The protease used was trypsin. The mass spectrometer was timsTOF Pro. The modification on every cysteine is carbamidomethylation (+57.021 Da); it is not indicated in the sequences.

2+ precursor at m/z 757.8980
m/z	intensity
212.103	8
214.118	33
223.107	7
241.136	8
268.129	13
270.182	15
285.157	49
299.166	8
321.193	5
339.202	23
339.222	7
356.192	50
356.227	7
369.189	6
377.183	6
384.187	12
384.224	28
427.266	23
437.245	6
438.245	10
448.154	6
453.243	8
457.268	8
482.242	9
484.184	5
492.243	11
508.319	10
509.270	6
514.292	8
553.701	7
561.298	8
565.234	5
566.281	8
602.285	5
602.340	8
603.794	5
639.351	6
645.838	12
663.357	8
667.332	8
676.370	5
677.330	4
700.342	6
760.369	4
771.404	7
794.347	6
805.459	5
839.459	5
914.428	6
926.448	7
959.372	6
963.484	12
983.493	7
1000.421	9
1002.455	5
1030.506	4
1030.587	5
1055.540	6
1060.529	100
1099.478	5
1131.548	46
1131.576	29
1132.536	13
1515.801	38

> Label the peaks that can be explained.
214.118: b2 | 268.129: b3-NH3 | 285.157: b3 | 339.202: int AVAP | 356.192: int NAVA | 356.227: a4 | 384.224: b4 | 437.245: b5-H2O | 482.242: y9++ | 561.298: y5 | 566.281: y11++ | 639.351: b7 | 839.459: b9 | 963.484: y9 | 1055.540: b11 | 1060.529: y10 | 1131.576: y11

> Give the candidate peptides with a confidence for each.
1) VNAVAPSTVDTEGVR, confident

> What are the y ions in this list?
y5, y9, y10 and y11.

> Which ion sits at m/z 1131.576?
The signal at m/z 1131.576 corresponds to y11, namely the last 11 residues (APSTVDTEGVR), charge 1+.

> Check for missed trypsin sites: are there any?
Missed cleavages: none.